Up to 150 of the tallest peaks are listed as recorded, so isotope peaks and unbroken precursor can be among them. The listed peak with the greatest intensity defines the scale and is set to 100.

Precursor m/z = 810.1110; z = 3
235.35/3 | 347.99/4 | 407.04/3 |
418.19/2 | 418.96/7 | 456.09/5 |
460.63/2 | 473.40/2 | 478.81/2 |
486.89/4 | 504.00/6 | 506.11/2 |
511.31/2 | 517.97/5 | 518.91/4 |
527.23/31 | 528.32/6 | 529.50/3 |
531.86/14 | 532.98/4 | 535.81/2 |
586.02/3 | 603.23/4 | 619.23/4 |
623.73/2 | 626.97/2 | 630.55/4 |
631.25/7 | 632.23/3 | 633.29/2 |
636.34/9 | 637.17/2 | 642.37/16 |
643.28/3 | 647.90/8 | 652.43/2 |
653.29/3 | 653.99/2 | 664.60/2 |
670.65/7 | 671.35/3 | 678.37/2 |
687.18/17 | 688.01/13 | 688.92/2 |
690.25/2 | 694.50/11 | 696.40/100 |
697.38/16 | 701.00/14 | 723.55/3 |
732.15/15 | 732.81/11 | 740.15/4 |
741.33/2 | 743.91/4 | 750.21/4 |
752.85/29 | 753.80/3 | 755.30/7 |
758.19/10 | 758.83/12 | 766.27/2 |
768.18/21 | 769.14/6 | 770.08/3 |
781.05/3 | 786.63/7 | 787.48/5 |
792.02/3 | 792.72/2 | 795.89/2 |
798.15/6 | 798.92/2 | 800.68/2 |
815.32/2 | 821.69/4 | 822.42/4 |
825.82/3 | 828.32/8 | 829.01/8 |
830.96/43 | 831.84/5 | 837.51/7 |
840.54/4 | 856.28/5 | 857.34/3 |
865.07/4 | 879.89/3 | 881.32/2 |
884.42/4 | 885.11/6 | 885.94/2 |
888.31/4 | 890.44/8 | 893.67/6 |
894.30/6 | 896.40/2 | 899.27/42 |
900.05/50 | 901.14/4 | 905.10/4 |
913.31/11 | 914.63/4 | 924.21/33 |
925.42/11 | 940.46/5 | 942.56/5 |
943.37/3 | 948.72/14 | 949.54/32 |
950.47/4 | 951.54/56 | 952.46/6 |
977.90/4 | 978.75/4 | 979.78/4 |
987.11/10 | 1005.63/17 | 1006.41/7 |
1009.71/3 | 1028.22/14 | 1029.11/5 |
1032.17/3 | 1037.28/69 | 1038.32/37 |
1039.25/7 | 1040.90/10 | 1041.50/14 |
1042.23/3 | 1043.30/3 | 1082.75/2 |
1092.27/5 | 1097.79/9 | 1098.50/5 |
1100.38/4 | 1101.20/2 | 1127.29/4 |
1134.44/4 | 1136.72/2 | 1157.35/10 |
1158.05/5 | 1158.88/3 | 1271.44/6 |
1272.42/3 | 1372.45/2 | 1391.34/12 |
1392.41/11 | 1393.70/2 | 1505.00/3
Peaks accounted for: y4 at 456.09; y5 at 527.23; y7 at 755.30; y8 at 856.28; y9 at 913.31; y10 at 1028.22; y11 at 1157.35; y12^2 at 647.90; y13 at 1391.34; y13^2 at 696.40; y14^2 at 752.85; y16^2 at 830.96; y17^2 at 899.27; y18^2 at 948.72; y19^2 at 1005.63; y20^2 at 1041.50; y20^3 at 694.50; y21^2 at 1097.79; y21^3 at 732.15; b3 at 347.99; b4 at 418.96; b5 at 531.86; b7 at 768.18; b9 at 924.21; b10 at 1037.28; b11 at 1134.44; b12 at 1271.44; b12^2 at 636.34; b13^2 at 701.00; b14^2 at 758.83; b18^2 at 951.54; b19^2 at 987.11; y13-H2O^2 at 687.18; y17-H2O^2 at 890.44; b16-H2O^2 at 828.32; y5 13C at 528.32; b5 13C at 532.98; b7 13C at 769.14; y8 13C at 857.34; y10 13C at 1029.11; b10 13C at 1038.32; b12 13C at 1272.42; y13 13C at 1392.41
Proposed peptide: AYLALVHGVIPHEDGTIDAPIAR
Match probability: 0.99
Calculated mass: 2427.2910 Da | Mass error: +8.3 ppm | Matched intensity: 60% | Cleavages seen: 16 of 22 | Protein match: Pseudouridine synthase (C8U37_10890, A0A2T5IL43) | Residues: 168-190

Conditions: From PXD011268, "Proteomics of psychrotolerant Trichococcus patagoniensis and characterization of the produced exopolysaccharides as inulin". Taxonomy: Trichococcus patagoniensis. Sample details: strain: DSM 18806T; material: cells; treatment: growth at 0 °C; extract: French press lysate, in-gel tryptic digest; fraction: gel slice c. Protease used: trypsin. MS instrument: LTQ Orbitrap | fragmentation: CID. Fragment m/z values are accurate only to about 0.5.